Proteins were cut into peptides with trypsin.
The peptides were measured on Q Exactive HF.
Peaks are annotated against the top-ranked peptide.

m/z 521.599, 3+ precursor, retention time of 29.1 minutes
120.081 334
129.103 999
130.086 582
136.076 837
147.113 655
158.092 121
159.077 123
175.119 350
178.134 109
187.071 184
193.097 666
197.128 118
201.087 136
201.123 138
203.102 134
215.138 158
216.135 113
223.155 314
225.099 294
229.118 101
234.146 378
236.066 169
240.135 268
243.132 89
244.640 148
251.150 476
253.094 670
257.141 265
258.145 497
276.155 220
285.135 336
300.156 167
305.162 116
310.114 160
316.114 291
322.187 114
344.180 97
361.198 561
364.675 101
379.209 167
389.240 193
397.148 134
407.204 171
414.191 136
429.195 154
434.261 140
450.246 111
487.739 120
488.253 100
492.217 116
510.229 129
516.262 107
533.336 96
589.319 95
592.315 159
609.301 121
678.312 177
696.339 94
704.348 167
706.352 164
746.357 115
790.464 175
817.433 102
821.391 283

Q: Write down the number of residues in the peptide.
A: It has 13 residues.

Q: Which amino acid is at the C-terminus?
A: Lysine, written K.

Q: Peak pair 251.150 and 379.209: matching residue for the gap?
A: The gap equals 128.059 and corresponds to glutamine (Q), which has a residue mass of 128.059.

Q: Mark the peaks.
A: y1 +K = 147.113 | y2 +E = 276.155 | y3 +I = 389.240 | y5 +AE = 589.319 | y6 +D = 704.348 | y7 +I = 817.433 | b2 +HL = 251.150 | b3 +Q = 379.209 | b6 +HTE = 746.357 | b8^2+ +ID = 487.739 | y1-H2O = 129.103 | y1-NH3 = 130.086 | y2-H2O = 258.145 | b3-H2O = 361.198 | b5-H2O^2+ = 300.156 | b6-H2O^2+ = 364.675 | a2 = 223.155 | internal DAE = 316.114 | internal TEI = 344.180 | internal EIDA = 429.195

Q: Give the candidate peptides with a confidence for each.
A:
  HLQHTEIDAEIEK (firm)